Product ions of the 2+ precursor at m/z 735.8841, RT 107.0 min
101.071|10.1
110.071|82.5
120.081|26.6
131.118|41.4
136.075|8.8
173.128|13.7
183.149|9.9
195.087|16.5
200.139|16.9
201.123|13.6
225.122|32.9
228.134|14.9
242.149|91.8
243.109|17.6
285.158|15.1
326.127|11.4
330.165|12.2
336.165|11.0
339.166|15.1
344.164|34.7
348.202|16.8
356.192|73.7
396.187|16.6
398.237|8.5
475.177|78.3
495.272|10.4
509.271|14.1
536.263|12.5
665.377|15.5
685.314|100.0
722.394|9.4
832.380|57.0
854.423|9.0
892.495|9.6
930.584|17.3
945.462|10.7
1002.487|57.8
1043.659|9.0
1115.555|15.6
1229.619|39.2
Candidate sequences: {"IQNLGLFPIHGMM": "very high, 99%"}
PTMs: none; Molecular formula: C67H107N17O16S2; Share of listed intensity explained: 76%; Cleavages seen: 7 of 12; Order taken from the database: I1-Q2, P8-I9, H10-M13
Peak annotations:
mz,ion
685.31,y(6)
242.15,b(2)
110.07,imm H
475.18,y(4)
356.19,b(3)
1002.49,y(9)
832.38,y(7)
1229.62,y(11)
225.12,b(2)-NH3
120.08,imm F
243.11,int(QN)
200.14,int(NL-CO)
348.20,int(PIH)
195.09,int(HG)
339.17,b(3)-NH3
228.13,int(NL)
509.27,b(5)-NH3
536.26,int(PIHGM)
326.13,int(HGM)
945.46,y(8)
495.27,int(FPIH)
101.07,imm Q
398.24,int(NLGL)

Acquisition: The sample was taken from Homo sapiens. Experimental condition: material: cultured cells; method: SILAC triplex (light, medium, heavy), Q Exactive HCD DDA; mixed cell types: embryonic stem cells, embryonic stem cell-derived MSC, bone marrow-derived MSC; extract: cytosolic protein fraction; fraction: 8. Acquired with HCD fragmentation.